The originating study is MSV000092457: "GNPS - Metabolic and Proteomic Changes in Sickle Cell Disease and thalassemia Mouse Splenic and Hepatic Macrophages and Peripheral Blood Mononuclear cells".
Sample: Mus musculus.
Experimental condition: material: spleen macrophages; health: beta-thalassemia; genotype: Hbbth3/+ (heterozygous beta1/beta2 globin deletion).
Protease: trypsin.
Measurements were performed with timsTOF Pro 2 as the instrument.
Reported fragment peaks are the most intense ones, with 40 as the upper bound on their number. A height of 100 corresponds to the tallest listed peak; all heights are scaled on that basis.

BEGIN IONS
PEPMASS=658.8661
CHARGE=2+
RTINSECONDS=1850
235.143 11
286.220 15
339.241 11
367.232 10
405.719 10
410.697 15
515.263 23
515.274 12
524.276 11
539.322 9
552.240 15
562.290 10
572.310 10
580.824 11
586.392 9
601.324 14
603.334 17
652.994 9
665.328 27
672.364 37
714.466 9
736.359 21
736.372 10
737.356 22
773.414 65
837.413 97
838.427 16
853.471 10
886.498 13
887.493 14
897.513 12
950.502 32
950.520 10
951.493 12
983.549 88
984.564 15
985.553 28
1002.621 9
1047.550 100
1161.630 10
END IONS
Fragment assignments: {"552.240": "y4", "665.328": "y5", "736.372": "y6", "837.413": "y7", "950.502": "y8", "1047.550": "y9", "524.276": "y9^2", "580.824": "y10^2", "367.232": "b4", "672.364": "y6-CH4SO", "773.414": "y7-CH4SO", "410.697": "y7-NH3^2", "886.498": "y8-CH4SO", "983.549": "y9-CH4SO", "515.274": "y9-H2O^2", "572.310": "y10-NH3^2", "339.241": "a4"}
Candidate sequences:
1. GVIPLTAIEM(+15.99)TR (confidence 0.99)
Mods: oxidation on M10
Molecular formula: C57H101N15O18S
Share of listed intensity explained: 64%
Bonds covered: 7 of 11
Organism: Mus musculus
Observed mass: 1315.718 Da